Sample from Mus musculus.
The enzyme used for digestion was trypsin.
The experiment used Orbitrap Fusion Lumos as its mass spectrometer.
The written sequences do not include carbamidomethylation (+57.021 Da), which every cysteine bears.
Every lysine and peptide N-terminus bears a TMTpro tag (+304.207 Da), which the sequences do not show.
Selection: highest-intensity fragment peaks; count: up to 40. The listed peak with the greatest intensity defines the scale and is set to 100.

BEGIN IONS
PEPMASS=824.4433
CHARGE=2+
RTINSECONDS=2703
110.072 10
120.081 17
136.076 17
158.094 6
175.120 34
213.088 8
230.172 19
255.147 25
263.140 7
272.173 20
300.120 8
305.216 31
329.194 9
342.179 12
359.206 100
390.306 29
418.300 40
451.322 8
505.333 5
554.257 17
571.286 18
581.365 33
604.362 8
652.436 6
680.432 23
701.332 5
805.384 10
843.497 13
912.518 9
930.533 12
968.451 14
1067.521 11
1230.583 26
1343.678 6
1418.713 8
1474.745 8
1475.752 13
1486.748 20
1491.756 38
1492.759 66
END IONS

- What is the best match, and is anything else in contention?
  IYVYSFPDSPR
Confidence: 99%

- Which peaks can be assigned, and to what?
  - 120.081: imm. F
- 136.076: imm. Y
- 158.094: y1-NH3
- 175.120: y1
- 213.088: int. PD
- 255.147: y2-NH3
- 263.140: int. YV
- 272.173: y2
- 300.120: int. PDS
- 305.216: whole tag
- 342.179: y3-NH3
- 359.206: y3
- 390.306: a1
- 418.300: b1
- 554.257: y5-NH3
- 571.286: y5
- 581.365: b2
- 652.436: a3
- 680.432: b3
- 701.332: y6-NH3
- 805.384: y7
- 843.497: b4
- 912.518: b5-H2O
- 930.533: b5
- 968.451: y8
- 1067.521: y9
- 1230.583: y10

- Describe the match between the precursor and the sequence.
  Using the theoretical m/z of 824.4387, one obtains an error of +5.5 ppm.

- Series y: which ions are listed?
  y1, y2, y3, y5, y7, y8, y9 and y10.